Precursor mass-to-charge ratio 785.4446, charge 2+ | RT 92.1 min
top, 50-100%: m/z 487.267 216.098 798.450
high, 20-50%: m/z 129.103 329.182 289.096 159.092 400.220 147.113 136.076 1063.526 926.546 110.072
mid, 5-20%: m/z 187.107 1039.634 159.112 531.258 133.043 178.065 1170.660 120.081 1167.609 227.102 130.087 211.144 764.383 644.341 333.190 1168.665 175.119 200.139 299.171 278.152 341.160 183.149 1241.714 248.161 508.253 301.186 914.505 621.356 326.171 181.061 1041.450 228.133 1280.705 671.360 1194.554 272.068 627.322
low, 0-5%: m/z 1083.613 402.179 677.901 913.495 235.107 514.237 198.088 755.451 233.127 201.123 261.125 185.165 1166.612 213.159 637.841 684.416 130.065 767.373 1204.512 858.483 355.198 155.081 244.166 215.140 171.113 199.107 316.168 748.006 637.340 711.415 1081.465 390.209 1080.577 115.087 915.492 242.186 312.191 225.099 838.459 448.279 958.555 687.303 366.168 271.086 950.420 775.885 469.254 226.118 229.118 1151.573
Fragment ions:
y1-18	129.103
y1-17	130.087
y1	147.113
PG internal	155.081
Imm-W	159.092
PT-28 internal	171.113
IP-28 internal	183.149
b2-18	198.088
PT internal	199.107
NL-28 internal	200.139
IP internal	211.144
TI internal	215.140
b2	216.098
NL internal	228.133
LK internal	242.186
NLA internal	299.171
a3	301.186
PTI internal	312.191
y2-17	316.168
b3	329.182
y2	333.190
PGW internal	341.160
y3	390.209
b4	400.220
y4-18	469.254
y4	487.267
b5-17	514.237
b5	531.258
y11(2+)	621.356
b6-17	627.322
b6	644.341
y12(2+)	677.901
y7	798.450
y8	926.546
y9	1039.634
b10	1083.613
y10	1170.660
y11	1241.714
Proposed peptides:
  TNLAMLKPTIPGWK (0.99)
PTMs: none
Elemental formula: C73H120N18O18S
Matched intensity: 58%
Source protein: phosphoenolpyruvate carboxykinase (GTP) (NEMVEDRAFT_v1g103590, A7S418)
Protein's organism: Nematostella vectensis
Observed mass: 1568.875 Da

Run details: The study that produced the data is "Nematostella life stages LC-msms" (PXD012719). The sample was taken from Nematostella vectensis. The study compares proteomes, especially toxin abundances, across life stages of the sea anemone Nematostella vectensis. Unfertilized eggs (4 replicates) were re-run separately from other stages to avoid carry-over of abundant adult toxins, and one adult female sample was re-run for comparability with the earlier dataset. The sample was digested using trypsin. Setup: Q Exactive, HCD.